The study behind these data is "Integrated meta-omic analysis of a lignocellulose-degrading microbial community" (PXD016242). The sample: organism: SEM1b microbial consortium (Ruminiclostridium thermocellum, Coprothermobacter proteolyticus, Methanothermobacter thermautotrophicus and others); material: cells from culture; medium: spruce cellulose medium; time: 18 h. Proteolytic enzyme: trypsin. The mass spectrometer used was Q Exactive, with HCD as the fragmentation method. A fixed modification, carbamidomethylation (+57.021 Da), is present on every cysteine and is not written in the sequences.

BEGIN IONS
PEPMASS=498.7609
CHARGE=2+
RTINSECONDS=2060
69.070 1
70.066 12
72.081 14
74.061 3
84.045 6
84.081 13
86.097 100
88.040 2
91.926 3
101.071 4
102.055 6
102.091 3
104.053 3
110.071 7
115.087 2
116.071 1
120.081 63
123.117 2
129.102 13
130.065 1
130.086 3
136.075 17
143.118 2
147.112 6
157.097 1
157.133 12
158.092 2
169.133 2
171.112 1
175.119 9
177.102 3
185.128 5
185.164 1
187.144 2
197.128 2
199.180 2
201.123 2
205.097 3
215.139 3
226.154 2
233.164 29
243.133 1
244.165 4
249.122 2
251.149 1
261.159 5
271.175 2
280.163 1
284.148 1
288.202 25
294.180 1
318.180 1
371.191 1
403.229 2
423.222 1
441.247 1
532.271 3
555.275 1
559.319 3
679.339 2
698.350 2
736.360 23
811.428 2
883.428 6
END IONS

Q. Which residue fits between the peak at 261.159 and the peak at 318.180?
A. Observed 57.021, residue mass 57.021, matched to glycine (G).

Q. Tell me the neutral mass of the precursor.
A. Evaluating 2 × (m/z − 1.00728) gives 995.507 Da.

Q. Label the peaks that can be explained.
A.
  84.045 imm(E-H2O)
  86.097 imm(L/I)
  88.040 imm(D)
  102.055 imm(E)
  120.081 imm(F)
  158.092 y1-NH3
  175.119 y1
  177.102 int FG-CO
  205.097 int FG
  233.164 a2
  261.159 b2
  271.175 y2-NH3
  288.202 y2
  318.180 b3
  403.229 y3
  532.271 y4
  679.339 y5
  736.360 y6
  883.428 y7

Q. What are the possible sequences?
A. LFGFEDLR [confident]

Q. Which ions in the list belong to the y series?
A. y1, y2, y3, y4, y5, y6 and y7.

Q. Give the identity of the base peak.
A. You are looking at imm(L/I) at m/z 86.097, which corresponds to the immonium ion of leucine or isoleucine.

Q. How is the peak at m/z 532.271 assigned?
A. The peak at m/z 532.271 is assigned to y4, which represents the last 4 residues (EDLR), charge 1+.